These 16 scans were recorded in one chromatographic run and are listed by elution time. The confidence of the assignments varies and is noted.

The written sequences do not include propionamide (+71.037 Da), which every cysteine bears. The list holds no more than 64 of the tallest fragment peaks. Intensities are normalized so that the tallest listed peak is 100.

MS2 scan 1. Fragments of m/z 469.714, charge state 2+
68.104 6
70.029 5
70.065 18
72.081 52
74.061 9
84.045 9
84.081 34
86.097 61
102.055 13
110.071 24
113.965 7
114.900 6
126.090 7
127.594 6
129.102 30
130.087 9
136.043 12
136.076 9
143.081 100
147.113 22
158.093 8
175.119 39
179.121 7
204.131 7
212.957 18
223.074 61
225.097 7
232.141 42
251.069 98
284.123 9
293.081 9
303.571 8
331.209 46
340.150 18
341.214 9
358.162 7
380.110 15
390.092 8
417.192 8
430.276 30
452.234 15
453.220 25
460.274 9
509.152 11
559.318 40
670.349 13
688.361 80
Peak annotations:
72.08	imm. V
84.05	imm. E-H2O
102.06	imm. E
158.09	y1-NH3
175.12	y1
223.07	a2
232.14	y2
251.07	b2
293.08	internal-M[+31.9898]E
331.21	y3
340.15	internal-EEV-H2O
358.16	internal-EEV
380.11	b3
417.19	y7-H2O++
430.28	y4
509.15	b4
559.32	y5
670.35	y6-H2O
688.36	y6
Suggested sequence: SM[+31.9898]EEVVGR
Confidence in the match: highly likely
Next best: n/a
Species: Bos taurus

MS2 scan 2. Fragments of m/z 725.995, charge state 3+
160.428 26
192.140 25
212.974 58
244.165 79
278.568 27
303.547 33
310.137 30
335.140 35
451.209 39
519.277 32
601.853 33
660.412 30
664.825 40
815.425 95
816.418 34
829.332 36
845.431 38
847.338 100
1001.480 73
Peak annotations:
244.17	y2
664.83	y13++
815.43	y8
829.33	b8-H2O
847.34	b8
1001.48	y10
Suggested sequence: KDDNESSAPTEGEGGSELQPK as its M+1 isotope
Confidence in the match: about even
Next best: n/a

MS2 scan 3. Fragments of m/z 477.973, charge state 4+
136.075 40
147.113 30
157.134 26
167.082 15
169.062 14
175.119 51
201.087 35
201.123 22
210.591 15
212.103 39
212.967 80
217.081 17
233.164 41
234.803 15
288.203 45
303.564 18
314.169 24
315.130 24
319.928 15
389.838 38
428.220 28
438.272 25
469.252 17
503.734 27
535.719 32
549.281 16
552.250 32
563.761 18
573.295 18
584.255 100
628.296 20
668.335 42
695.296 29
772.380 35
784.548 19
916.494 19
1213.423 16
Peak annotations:
169.06	b2-NH3
175.12	y1
315.13	b3
389.84	y10+++
428.22	b4
535.72	y9++
552.25	y10-CH4SO++
584.26	y10++
628.30	b6
Suggested sequence: NAELEAIPNSGM[+15.9949]DHTHR as its M+1 isotope
Confidence in the match: more likely than not
Next best: n/a

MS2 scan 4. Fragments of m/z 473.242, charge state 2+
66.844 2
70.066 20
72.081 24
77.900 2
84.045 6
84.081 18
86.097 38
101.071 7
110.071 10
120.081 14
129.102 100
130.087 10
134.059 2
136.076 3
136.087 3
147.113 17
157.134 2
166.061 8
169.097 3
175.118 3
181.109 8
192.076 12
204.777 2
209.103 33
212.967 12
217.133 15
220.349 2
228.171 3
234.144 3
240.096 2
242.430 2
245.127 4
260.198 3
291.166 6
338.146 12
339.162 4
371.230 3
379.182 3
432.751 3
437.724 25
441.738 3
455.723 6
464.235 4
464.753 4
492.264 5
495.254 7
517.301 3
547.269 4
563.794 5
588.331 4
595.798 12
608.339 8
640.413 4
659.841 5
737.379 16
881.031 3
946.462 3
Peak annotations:
84.05	imm. E-H2O
84.08	imm. K-NH3
86.10	imm. L/I
110.07	imm. H
120.08	imm. F
129.10	y1-H2O
130.09	y1-NH3
147.11	y1
181.11	a2
209.10	b2
234.14	y2
291.17	y3
338.15	b3
437.72	y8++
464.24	parent-H2O++
495.25	y5
608.34	y6
737.38	y7
Suggested sequence: AHEIGFGSK
Confidence in the match: almost certain
Next best: n/a
Species: Bos taurus

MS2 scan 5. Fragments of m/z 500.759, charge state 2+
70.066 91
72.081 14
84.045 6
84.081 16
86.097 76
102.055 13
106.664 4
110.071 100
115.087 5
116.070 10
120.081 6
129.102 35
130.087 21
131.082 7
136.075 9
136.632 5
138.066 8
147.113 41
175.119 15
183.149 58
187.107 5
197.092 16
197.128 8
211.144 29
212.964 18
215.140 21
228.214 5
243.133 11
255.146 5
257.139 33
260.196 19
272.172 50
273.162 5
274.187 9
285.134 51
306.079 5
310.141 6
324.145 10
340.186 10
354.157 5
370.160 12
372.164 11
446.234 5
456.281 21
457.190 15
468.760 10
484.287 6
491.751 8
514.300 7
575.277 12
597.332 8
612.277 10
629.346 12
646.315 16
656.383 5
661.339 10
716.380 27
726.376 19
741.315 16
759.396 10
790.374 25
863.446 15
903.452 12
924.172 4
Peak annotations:
70.07	imm. P
84.05	imm. E-H2O
84.08	imm. K-NH3
86.10	imm. L/I
102.06	imm. E
110.07	imm. H
120.08	imm. F
129.10	y1-H2O
130.09	y1-NH3
147.11	y1
215.14	internal-EL-CO
243.13	internal-EL
257.14	a2
260.20	y2
285.13	b2
354.16	b3-H2O
370.16	internal-PE[+14.0157]E
372.16	b3
457.19	internal-SPE[+14.0157]E
491.75	parent-H2O++
612.28	b5
629.35	y5
716.38	y6
741.32	b6
863.45	y7
Suggested sequence: HFSPE[+14.0157]ELK
Confidence in the match: more likely than not
Next best: HFSPEE[+14.0157]LK [less likely]
Species: Bos taurus

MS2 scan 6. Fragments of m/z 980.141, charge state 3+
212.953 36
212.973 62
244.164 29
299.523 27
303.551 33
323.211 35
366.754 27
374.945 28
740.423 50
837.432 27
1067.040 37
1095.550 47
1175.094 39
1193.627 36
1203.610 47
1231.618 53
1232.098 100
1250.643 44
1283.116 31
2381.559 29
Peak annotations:
244.16	y2
740.42	y7
837.43	y8-H2O
1067.04	y22++
1095.55	y23++
1193.63	y12
1231.62	y27++
1250.64	y13
Suggested sequence: AESSTGGGTGPSSAGILEQGPSPGDSSPPKPK as its M+1 isotope
Confidence in the match: about even
Next best: n/a

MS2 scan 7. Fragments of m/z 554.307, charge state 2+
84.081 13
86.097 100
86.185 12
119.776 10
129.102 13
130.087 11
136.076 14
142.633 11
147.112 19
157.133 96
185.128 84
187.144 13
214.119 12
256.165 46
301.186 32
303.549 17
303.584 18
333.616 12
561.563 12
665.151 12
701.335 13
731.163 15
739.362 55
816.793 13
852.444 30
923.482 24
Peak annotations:
84.08	imm. K-NH3
86.10	imm. L/I
129.10	y1-H2O
130.09	y1-NH3
147.11	y1
157.13	a2
185.13	b2
256.17	b3
739.36	y6
852.44	y7
923.48	y8
Suggested sequence: ALALTSM[+31.9898]LQK
Confidence in the match: about even
Next best: n/a

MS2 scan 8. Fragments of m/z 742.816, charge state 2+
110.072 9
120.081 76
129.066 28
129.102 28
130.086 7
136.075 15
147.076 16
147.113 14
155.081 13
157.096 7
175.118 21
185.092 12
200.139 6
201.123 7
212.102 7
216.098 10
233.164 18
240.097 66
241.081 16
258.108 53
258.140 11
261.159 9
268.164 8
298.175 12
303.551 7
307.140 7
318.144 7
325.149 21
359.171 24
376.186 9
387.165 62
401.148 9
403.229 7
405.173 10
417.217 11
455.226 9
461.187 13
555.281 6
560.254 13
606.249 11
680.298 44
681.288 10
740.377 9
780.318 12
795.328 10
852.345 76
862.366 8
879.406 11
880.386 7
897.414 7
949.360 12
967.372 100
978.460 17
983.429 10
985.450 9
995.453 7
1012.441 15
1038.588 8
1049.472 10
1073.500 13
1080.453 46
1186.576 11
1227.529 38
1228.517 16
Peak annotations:
120.08	imm. F
175.12	y1
233.16	internal-FL-CO
240.10	b2-H2O
241.08	b2-NH3
258.11	b2
261.16	internal-FL
376.19	internal-FLD
387.17	b3-H2O
405.17	b3
606.25	y4-NH3
680.30	y5
795.33	y6
852.35	y7
862.37	b8
949.36	y8-H2O
967.37	y8
1080.45	y9
1227.53	y10
Suggested sequence: EQFLDGDGW[+31.9898]TER
Confidence in the match: highly likely
Next best: n/a
Species: Bos taurus

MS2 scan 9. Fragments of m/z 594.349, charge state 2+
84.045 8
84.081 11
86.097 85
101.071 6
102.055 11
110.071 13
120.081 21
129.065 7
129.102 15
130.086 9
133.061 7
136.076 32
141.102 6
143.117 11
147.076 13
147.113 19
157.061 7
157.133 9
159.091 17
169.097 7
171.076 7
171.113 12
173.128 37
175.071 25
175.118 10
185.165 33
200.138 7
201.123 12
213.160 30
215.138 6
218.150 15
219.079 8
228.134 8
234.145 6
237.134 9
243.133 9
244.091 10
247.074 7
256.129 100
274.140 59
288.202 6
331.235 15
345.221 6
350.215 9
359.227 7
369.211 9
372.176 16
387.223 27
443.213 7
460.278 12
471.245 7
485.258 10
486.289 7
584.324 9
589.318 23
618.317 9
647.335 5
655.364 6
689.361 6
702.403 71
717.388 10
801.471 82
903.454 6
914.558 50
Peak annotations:
84.05	imm. E-H2O
84.08	imm. K-NH3
86.10	imm. L/I
102.06	imm. E
129.10	y1-H2O
130.09	y1-NH3
147.08	a2
147.11	y1
157.06	b2-H2O
175.07	b2
185.17	internal-VL-CO
200.14	y2-H2O
201.12	y2-NH3
213.16	internal-VL
215.14	internal-IE-CO
218.15	y2
243.13	internal-IE
256.13	b3-H2O
274.14	b3
331.24	y3
359.23	a4
369.21	b4-H2O
372.18	internal-IEE
387.22	b4
443.21	internal-EELA
460.28	y4
471.25	internal-VIEE
485.26	internal-IEEL
486.29	b5
589.32	y5
702.40	y6
801.47	y7
914.56	y8
Suggested sequence: SSVLVIEELAK
Confidence in the match: almost certain
Next best: n/a
Species: Bos taurus

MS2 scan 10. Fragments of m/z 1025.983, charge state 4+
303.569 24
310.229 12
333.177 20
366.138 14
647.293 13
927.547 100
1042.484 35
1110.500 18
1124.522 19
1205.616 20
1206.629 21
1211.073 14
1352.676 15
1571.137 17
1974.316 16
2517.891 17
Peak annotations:
333.18	y3
927.55	y9
1042.48	b19++
1352.68	y12
Suggested sequence: LGGLVQPHDGQCHLNEANEYTASNQM[+15.9949]DYPSLALLGEK as its M+1 isotope
Confidence in the match: about even
Next best: n/a

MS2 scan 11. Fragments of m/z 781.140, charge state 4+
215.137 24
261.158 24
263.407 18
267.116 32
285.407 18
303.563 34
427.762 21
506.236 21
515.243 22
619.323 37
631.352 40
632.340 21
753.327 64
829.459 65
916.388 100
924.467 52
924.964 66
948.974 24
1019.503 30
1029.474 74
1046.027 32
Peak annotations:
261.16	y2
506.24	y4
515.24	b8++
619.32	y5
753.33	b6
829.46	y7
916.39	b7
924.47	y15++
924.96	b15-H2O++
1029.47	b8
Suggested sequence: WHATEQYIIEPEKIQEM[+15.9949]FPLLNMNK as its M+3 isotope
Confidence in the match: more likely than not
Next best: WHATEQYIIEPEKIQ[+0.9840]EM[+15.9949]FPLLNMNK as its M+2 isotope [less likely]
Species: Bos taurus

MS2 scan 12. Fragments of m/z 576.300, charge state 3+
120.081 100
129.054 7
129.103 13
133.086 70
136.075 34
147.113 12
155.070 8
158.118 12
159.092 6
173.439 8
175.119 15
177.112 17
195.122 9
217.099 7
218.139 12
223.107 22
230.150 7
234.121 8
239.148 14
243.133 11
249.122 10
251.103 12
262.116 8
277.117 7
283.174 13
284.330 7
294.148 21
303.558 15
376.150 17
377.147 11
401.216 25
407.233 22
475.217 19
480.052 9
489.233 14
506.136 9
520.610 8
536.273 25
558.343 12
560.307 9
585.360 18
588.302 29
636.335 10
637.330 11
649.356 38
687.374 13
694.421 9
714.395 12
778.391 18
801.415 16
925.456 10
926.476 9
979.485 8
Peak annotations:
120.08	imm. F
129.10	y1-H2O
136.08	imm. Y
147.11	y1
230.15	y2-CH4SO
234.12	internal-NF-CO
243.13	internal-EI
262.12	internal-NF
277.12	y2-NH3
294.15	y2
376.15	internal-PYD
407.23	y3
475.22	internal-PYDV
489.23	b4
536.27	y4
560.31	a5
585.36	y5-CH4SO
588.30	b5
649.36	y5
687.37	b6
778.39	y6
801.42	b7
925.46	y7
Suggested sequence: LPYDVVNFEIELM[+15.9949]K as its M+1 isotope
Confidence in the match: almost certain
Next best: n/a
Species: Bos taurus

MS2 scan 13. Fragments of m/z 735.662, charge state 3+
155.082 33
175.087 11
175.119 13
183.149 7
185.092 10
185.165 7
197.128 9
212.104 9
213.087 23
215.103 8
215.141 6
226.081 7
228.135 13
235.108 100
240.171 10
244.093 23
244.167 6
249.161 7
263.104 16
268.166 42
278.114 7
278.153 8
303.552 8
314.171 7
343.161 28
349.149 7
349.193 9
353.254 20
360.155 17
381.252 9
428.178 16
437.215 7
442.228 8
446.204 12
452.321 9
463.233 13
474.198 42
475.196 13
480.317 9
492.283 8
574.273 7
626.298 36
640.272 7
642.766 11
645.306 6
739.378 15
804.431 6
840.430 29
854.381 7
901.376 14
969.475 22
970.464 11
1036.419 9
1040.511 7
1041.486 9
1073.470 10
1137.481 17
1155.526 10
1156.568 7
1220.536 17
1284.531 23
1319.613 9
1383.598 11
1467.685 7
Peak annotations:
235.11	a2
263.10	b2
278.15	y2
349.15	internal-YNA
349.19	y3
360.16	b3
428.18	internal-PSQD
446.20	y4-NH3
463.23	y4
474.20	internal-PDFN
626.30	y5
739.38	y6
840.43	y7
969.48	y8
1040.51	y9
1155.53	y10
1467.69	y13
Suggested sequence: DFPDFNPSQDAETLYNAMK as its M+2 isotope
Confidence in the match: almost certain
Next best: n/a
Species: Bos taurus

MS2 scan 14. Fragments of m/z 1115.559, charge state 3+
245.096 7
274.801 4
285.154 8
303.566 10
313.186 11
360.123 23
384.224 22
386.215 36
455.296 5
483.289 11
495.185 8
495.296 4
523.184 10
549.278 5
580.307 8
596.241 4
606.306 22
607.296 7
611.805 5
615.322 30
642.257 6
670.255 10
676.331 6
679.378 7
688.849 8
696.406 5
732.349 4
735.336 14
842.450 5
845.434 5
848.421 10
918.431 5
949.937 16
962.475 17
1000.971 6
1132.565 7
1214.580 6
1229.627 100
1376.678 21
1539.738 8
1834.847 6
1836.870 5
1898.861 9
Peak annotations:
245.10	internal-PM[+15.9949]
285.15	internal-VNA
313.19	b3
360.12	internal-PM[+15.9949]D
384.22	b4
386.22	y3
455.30	a5
483.29	b5
523.18	internal-PM[+15.9949]DY
549.28	y4
580.31	b7-NH3
606.31	y5
615.32	y11++
670.26	internal-PM[+15.9949]DYF
679.38	b8-NH3
688.85	y12++
696.41	b8
735.34	y6
848.42	y7
949.94	y16++
962.48	y8
1132.57	y10
1229.63	y11
1376.68	y12
1539.74	y13
1898.86	y16
Suggested sequence: VVNAVGGVSFLDSVTPM[+15.9949]DYFPGLNLEGYPNR as its M+1 isotope
Confidence in the match: highly likely
Next best: n/a
Species: Bos taurus

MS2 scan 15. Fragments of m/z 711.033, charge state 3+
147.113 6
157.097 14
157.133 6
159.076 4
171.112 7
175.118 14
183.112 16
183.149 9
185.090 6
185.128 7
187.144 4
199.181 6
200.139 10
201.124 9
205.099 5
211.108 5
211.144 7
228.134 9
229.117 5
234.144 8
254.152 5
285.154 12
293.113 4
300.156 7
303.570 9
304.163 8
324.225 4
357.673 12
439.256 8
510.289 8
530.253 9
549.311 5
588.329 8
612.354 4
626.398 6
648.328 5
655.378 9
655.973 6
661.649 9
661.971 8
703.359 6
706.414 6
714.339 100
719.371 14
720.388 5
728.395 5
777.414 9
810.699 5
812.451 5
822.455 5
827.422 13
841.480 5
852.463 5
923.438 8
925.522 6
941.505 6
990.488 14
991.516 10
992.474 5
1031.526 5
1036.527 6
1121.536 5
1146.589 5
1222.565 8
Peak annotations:
157.10	b2
175.12	y1
285.15	b3
300.16	internal-LDA
304.16	y2
324.23	internal-PLL
357.67	y6++
439.26	internal-PLLD
510.29	internal-PLLDA
530.25	y4
714.34	y6
777.41	b8-NH3
827.42	y7
990.49	y8
1036.53	y18++
1121.54	y9
1222.57	y10
Suggested sequence: GVQPLLDAITMYLPSPEER as its M+2 isotope
Confidence in the match: highly likely
Next best: GVQ[+0.9840]PLLDAITMYLPSPEER as its M+1 isotope [less likely]
Species: Bos taurus

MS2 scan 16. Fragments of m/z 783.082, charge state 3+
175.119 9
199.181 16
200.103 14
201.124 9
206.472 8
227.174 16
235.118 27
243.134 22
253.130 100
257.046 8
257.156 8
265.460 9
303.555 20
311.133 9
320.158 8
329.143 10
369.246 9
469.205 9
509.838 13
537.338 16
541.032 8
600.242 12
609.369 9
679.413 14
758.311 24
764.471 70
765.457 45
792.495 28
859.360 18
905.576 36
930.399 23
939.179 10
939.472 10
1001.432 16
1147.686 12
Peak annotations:
199.18	a2
200.10	internal-AQ
227.17	b2
235.12	y2-H2O
243.13	internal-LE
253.13	y2
311.13	internal-EAQ-H2O
329.14	internal-EAQ
369.25	internal-ALAL
469.21	y4
537.34	b6
600.24	y5
758.31	y7
792.50	b9
859.36	y8
905.58	b10
930.40	y9
1001.43	y10
Suggested sequence: LLGPGVALALLEAQAATGTMTDPH
Confidence in the match: almost certain
Next best: n/a
Species: Bos taurus

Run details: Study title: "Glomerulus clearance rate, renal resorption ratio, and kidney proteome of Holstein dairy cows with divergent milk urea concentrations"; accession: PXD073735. The sample was taken from Bos taurus. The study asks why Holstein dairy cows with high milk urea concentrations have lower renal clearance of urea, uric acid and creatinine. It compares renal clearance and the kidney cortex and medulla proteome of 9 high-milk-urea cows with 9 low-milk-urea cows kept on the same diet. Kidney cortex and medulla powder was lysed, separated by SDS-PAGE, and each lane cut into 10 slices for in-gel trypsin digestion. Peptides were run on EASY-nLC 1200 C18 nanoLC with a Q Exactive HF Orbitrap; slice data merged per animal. Experimental condition: strain: German Holstein; material: kidney cortex and medulla; medium: total mixed ration, 15% crude protein. enzyme=trypsin. MS used: Q Exactive HF.